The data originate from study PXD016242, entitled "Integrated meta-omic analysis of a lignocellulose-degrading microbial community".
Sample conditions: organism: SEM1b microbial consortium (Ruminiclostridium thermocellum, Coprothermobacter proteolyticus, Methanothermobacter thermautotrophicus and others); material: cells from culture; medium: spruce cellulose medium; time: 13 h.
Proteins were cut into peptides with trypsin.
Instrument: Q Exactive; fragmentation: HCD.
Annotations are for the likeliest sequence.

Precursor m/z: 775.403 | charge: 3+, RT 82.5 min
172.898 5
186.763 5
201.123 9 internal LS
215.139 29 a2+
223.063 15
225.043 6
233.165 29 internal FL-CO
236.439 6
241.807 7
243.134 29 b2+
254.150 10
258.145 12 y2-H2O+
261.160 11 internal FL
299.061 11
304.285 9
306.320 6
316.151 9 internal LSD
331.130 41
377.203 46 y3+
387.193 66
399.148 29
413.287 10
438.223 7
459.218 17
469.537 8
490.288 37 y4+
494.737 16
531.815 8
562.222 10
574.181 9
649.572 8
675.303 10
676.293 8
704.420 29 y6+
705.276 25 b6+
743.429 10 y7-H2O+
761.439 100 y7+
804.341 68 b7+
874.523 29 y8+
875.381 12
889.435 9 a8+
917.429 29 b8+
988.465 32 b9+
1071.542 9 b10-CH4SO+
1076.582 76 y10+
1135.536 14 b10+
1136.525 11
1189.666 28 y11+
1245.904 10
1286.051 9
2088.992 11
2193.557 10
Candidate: IEAEN(+0.98)M(+15.99)VLAFLSDLGTLLTEK (prob. 95%)
Modifications: deamidation on N5 and oxidation on M6; Share of listed intensity explained: 63%; Bond coverage: 12 of 20; Measured neutral mass: 2323.187 Da